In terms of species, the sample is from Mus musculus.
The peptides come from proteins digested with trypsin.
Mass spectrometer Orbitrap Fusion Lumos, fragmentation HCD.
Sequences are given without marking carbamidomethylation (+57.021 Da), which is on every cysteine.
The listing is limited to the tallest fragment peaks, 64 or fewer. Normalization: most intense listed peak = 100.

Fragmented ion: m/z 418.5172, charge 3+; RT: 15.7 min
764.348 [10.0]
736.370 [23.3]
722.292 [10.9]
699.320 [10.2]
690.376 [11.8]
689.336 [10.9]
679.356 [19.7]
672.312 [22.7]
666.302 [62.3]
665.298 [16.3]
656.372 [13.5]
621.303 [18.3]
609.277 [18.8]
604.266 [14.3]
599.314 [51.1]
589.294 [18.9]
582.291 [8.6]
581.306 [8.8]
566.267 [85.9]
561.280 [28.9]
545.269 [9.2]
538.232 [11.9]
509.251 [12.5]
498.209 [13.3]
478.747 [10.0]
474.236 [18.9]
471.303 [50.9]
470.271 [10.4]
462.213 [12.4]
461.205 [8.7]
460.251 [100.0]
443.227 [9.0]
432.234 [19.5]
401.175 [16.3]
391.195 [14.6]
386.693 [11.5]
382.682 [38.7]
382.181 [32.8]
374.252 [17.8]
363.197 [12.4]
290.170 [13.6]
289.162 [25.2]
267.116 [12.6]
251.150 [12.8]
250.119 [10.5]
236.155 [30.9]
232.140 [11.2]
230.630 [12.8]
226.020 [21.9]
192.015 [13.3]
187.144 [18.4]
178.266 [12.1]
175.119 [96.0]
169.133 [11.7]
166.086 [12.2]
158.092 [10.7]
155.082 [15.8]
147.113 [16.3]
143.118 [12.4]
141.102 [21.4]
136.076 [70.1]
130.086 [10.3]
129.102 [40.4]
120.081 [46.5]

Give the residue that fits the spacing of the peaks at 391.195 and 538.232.
The separation is 147.037, consistent with methionine (M) with oxidation at residue mass 147.035.

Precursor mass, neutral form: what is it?
Taking the proton mass 1.00728 off the m/z and then multiplying by 3 gives 1252.530 Da.

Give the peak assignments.
  175.119 y1 +R
  391.195 y3 +TD
  538.232 y4 +M(+15.99)
  609.277 y5 +A
  251.150 b2 +IH
  498.209 b4 +SC
  158.092 y1-NH3
  545.269 y5-CH4SO
  120.081 Imm-F

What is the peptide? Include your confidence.
IHSCFAM(+15.99)TDR (prob. 99%)